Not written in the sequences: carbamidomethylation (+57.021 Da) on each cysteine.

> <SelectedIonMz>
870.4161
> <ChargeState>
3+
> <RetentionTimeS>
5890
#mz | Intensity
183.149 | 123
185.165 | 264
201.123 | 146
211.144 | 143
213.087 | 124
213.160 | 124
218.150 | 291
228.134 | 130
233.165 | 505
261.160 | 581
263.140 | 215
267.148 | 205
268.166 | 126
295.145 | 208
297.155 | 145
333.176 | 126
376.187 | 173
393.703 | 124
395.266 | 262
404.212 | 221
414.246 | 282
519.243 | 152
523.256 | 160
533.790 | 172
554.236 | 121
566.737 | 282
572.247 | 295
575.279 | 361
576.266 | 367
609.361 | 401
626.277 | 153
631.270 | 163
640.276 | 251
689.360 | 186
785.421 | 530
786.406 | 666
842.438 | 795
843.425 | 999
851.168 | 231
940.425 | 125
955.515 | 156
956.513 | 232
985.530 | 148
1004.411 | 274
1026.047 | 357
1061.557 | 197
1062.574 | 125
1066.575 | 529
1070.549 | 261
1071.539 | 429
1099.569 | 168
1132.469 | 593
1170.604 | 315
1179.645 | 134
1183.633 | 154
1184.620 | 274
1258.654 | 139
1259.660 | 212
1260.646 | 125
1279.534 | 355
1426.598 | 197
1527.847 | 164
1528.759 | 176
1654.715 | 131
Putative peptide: FEHGTPDGYQFFLDLGPLGNADAK
ID confidence: high
Calculated monoisotopic mass: 2608.2234 Da; Error: +1.2 ppm; Share of listed intensity explained: 37%; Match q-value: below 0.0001; Source protein: Hydrolase, CocE/NonD family (MXAN_3810, Q1D5T1); Location: 243-266; Species: Myxococcus xanthus; Order not fixed by the main ion series: F1-T5, P6-Y9, P17-L18, G19-N20, A23-K24
Identified fragments: {"y2 +AK": 218.150, "y3 +D": 333.176, "y4 +A": 404.212, "y6 +GN": 575.279, "y8 +PL": 785.421, "y9 +G": 842.438, "y10 +L": 955.515, "y11 +D": 1070.549, "y12 +L": 1183.633, "b5": 572.247, "b9": 1004.411, "b10 +Q": 1132.469, "b10 2+": 566.737, "b11 +F": 1279.534, "b11 2+": 640.276, "b12 +F": 1426.598, "b14 +LD": 1654.715, "y2-NH3": 201.123, "b5-H2O": 554.236, "b11-H2O 2+": 631.270, "internal-LGP": 268.166, "internal-FLD": 376.187, "internal-FFLD": 523.256}

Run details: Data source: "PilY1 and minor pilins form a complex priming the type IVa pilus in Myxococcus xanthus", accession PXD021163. Sampled organism(s): Myxococcus xanthus DK 1622. Recorded for this sample: strain: DK1622 derivative. Cleaved with trypsin. Note that the instrument was Q Exactive.